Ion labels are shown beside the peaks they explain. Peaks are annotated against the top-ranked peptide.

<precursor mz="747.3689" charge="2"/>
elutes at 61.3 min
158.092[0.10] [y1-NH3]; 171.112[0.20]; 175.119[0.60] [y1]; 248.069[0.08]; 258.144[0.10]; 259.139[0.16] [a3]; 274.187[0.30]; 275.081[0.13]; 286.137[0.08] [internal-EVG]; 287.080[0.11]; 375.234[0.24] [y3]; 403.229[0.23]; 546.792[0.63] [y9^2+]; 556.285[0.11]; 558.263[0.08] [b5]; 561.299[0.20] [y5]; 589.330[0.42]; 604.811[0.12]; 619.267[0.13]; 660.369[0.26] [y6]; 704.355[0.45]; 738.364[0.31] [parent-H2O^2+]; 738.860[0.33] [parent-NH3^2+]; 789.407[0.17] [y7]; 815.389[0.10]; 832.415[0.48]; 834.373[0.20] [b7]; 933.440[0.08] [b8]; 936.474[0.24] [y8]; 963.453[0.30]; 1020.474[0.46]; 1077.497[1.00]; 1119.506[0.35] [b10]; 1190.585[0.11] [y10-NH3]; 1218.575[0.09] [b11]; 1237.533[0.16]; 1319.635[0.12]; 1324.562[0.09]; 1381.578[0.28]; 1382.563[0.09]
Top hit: ASQDRFEVGEVTR (confident)
Modifications: none | Formula: C62H100N20O23 | Share of listed intensity explained: 44% | Bonds covered: 8 of 12 | From protein: Type I secretion outer membrane protein, TolC family (SPO1240, Q5LU19) | Protein positions: 175-187 | Neutral mass: 1492.723 Da | Residues the ladder does not order: A1-D4, G9-E10
Probable co-eluting peptide: IGSC(cam)GGMQDSVEVR, 2+, precursor 747.84. Ions: b2 (171.112), b3 (258.144), y2 (274.187), y3 (403.229), y5 (589.330), y6 (704.355), y7 (832.415), y8 (963.453), y9 (1020.474), y10 (1077.497), y11 (1237.533), y12 (1324.562), y13 (1381.578)

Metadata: The study covers Alteromonas macleodii and Ruegeria pomeroyi DSS-3. Two copiotrophic marine bacteria, Ruegeria pomeroyi DSS-3 and Alteromonas macleodii MIT1002, were grown in batch culture on glucose, acetate, or both at equal carbon equivalents. Growth, uptake, respiration and gene and protein expression were followed through the growth cycle to understand determinants of bacterial growth and carbon use efficiency. Proteomes of biological triplicates were measured by label-free LC-MS/MS. Conditions of this sample: strain: DSS-3; material: cells; medium: acetate. Enzymatic digestion was performed using trypsin. Recorded on Orbitrap Fusion.